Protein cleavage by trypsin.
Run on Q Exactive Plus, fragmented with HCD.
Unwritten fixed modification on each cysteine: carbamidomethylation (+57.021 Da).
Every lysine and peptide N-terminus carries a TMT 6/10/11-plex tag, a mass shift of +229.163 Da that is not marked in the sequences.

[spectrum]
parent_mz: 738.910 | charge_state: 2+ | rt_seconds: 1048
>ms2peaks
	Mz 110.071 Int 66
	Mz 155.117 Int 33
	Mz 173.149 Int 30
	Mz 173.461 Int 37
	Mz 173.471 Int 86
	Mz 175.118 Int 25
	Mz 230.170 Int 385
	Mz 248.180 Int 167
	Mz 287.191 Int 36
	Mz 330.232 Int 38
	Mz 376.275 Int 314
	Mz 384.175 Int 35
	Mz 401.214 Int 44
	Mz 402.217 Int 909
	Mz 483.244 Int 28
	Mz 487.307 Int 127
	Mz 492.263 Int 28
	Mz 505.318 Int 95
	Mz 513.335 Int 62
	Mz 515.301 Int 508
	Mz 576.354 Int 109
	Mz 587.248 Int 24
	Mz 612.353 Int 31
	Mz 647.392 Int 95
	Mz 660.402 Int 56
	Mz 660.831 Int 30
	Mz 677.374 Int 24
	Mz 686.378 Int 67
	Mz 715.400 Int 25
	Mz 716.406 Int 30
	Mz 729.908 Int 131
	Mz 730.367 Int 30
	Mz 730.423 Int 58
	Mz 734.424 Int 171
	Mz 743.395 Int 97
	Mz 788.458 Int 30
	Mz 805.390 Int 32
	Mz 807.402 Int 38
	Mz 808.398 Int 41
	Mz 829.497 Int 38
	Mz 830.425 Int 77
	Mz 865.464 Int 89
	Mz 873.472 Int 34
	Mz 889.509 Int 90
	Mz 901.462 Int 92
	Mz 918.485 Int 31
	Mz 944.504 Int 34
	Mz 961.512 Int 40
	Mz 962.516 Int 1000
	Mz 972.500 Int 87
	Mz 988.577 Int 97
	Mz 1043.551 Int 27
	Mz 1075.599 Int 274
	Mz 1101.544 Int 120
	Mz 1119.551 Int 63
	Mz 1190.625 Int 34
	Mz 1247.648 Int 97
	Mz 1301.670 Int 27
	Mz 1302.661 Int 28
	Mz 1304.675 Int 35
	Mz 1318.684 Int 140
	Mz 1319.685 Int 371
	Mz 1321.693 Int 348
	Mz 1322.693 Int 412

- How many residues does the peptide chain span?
  10 residues.

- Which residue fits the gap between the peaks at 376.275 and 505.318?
  The separation is 129.043, consistent with glutamate (E) at residue mass 129.043.

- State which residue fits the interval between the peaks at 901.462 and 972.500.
  The match is alanine (A): gap 71.038, residue mass 71.037.

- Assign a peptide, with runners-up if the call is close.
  {"GDIPMSAAEK": 0.99}

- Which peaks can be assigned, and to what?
  376.275 → y1
505.318 → y2
576.354 → y3
647.392 → y4
734.424 → y5
865.464 → y6
962.516 → y7
1075.599 → y8
1190.625 → y9
287.191 → b1
402.217 → b2
515.301 → b3
612.353 → b4
743.395 → b5
830.425 → b6
901.462 → b7
972.500 → b8
1101.544 → b9
716.406 → y5-H2O
944.504 → y7-H2O
487.307 → a3
715.400 → a5
873.472 → a7
729.908 → precursor-H2O 2+
587.248 → internal-PMSAAE
230.170 → whole tag

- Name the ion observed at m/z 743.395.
  That peak, m/z 743.395, is b5: the first 5 residues (GDIPM), charge 1+.